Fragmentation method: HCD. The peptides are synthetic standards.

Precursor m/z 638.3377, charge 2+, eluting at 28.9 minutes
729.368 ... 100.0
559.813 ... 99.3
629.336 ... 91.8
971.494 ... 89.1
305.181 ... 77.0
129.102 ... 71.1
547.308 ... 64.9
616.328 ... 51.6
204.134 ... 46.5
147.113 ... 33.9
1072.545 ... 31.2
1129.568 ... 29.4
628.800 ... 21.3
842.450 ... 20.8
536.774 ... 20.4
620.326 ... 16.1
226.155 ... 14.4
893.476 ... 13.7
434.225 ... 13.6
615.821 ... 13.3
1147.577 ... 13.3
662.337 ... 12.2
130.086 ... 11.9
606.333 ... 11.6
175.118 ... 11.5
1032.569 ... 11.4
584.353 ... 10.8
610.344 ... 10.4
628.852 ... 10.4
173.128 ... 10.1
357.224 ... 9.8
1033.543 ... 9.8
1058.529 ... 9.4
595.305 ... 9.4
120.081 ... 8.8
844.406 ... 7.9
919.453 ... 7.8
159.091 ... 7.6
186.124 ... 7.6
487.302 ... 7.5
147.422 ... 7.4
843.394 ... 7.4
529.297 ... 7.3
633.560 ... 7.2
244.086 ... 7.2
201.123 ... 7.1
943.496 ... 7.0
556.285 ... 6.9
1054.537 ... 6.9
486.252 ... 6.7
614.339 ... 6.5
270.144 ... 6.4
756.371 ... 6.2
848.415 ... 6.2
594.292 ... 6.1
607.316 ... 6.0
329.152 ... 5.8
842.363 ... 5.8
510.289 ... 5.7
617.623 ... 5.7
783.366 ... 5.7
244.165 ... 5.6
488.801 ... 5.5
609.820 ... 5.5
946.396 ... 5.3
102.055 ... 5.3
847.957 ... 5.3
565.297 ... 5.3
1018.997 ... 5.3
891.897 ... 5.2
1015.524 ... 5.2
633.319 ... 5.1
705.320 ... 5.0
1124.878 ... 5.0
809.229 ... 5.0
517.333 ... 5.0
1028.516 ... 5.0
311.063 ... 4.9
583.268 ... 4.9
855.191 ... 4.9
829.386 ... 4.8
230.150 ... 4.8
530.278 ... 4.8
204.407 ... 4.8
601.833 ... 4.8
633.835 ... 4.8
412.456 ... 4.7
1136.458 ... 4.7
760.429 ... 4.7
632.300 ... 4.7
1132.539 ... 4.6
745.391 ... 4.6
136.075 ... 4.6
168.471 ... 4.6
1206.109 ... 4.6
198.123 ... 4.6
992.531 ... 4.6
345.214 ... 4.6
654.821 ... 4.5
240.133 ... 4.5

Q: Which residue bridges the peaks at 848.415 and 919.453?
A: The gap comes to 71.038. The residue that fits is alanine (A), residue mass 71.037.

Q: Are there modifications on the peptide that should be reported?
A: Modifications to report: none.

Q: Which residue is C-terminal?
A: That is lysine (K).

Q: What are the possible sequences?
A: TVRAWDLETGK (prob. 99%)

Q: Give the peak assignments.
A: 147.11 [y1]; 204.13 [y2]; 305.18 [y3]; 434.23 [y4]; 547.31 [y5]; 662.34 [y6]; 848.42 [y7]; 919.45 [y8]; 201.12 [b2]; 357.22 [b3]; 614.34 [b5]; 729.37 [b6]; 842.45 [b7]; 971.49 [b8]; 486.25 [b8^2]; 1072.55 [b9]; 536.77 [b9^2]; 1129.57 [b10]; 129.10 [y1-H2O]; 130.09 [y1-NH3]; 186.12 [y2-H2O]; 529.30 [y5-H2O]; 530.28 [y5-NH3]; 1058.53 [y9-NH3]; 1054.54 [b9-H2O]; 556.29 [b10-H2O^2]; 173.13 [a2]; 943.50 [a8]; 629.34 [prec-H2O^2]; 102.06 [immonium E]; 159.09 [immonium W]

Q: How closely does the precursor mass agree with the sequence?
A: Theoretical m/z 638.3382; mass error -0.8 ppm.

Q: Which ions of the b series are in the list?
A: b2, b3, b5, b6, b7, b8, b9 and b10.

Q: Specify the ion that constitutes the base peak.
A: That peak, m/z 729.368, is b6: the first 6 residues (TVRAWD), charge 1+.

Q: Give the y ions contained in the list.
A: y1, y2, y3, y4, y5, y6, y7 and y8.